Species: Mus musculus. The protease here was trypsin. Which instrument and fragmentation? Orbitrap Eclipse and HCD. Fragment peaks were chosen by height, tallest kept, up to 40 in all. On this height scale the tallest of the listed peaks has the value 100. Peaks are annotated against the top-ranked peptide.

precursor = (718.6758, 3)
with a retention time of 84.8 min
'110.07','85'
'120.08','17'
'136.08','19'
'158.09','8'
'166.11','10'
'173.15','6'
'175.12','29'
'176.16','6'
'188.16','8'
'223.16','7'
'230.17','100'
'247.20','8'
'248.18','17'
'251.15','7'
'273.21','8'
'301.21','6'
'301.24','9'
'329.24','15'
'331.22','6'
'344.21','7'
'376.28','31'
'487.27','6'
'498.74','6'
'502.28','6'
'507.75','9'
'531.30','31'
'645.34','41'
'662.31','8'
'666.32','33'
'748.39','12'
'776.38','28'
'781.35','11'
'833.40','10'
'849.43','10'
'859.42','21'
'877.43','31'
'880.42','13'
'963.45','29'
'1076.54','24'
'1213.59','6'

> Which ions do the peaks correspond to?
- 175.12: y1
- 666.32: y5
- 781.35: y6
- 880.42: y7
- 329.24: b1
- 531.30: b3
- 645.34: b4
- 776.38: b5
- 877.43: b6
- 507.75: b7(2+)
- 158.09: y1-NH3
- 963.45: y8-CH4SO
- 1076.54: y9-CH4SO
- 1213.59: y10-CH4SO
- 859.42: b6-H2O
- 498.74: b7-H2O(2+)
- 301.24: a1
- 748.39: a5
- 849.43: a6
- 223.16: internal HL-CO
- 251.15: internal HL
- 110.07: immonium H
- 120.08: immonium F
- 230.17: cleaved tag

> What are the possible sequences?
- [+229.1629]-VSDNMTHLM[+15.9949]VDFSQER (0.99)

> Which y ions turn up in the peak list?
y1, y5, y6 and y7.

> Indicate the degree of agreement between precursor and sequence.
The theoretical value, m/z 718.6768, yields a relative error of -1.3 ppm.